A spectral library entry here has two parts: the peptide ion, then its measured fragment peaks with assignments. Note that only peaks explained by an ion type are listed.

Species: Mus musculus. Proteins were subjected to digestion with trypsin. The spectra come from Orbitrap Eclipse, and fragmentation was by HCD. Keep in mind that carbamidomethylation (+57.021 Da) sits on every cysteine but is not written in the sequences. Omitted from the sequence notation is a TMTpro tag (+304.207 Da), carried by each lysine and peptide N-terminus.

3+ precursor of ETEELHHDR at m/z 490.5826
  (110.071; 100) (imm H)
  (158.092; 8) (y1-NH3)
  (175.119; 73) (y1)
  (203.103; 3) (int TE-CO)
  (214.106; 6) (y3++)
  (223.155; 5) (int LH-CO)
  (231.098; 7) (int TE)
  (247.130; 5) (int HH-CO)
  (251.150; 8) (int LH)
  (253.093; 20) (int HD)
  (273.119; 8) (y2-NH3)
  (275.125; 20) (int HH)
  (282.636; 30) (y4++)
  (290.146; 23) (y2)
  (305.215; 8) (tag ion)
  (339.177; 5) (y5++)
  (360.140; 5) (int TEE)
  (390.152; 5) (int HHD)
  (406.262; 9) (a1)
  (410.178; 22) (y3-NH3)
  (427.205; 92) (y3)
  (434.257; 47) (b1)
  (507.310; 6) (a2)
  (517.294; 13) (b2-H2O)
  (535.305; 35) (b2)
  (547.237; 11) (y4-NH3)
  (564.264; 63) (y4)
  (636.352; 16) (a3)
  (646.336; 6) (b3-H2O)
  (664.347; 53) (b3)
  (677.347; 24) (y5)
  (765.395; 21) (a4)
  (775.379; 3) (b4-H2O)
  (788.379; 5) (y6-H2O)
  (793.390; 63) (b4)
  (806.390; 17) (y6)
  (878.478; 5) (a5)
  (906.473; 15) (b5)
  (917.423; 5) (y7-H2O)
  (935.432; 10) (y7)
  (1036.480; 24) (y8)
Conf.: 99%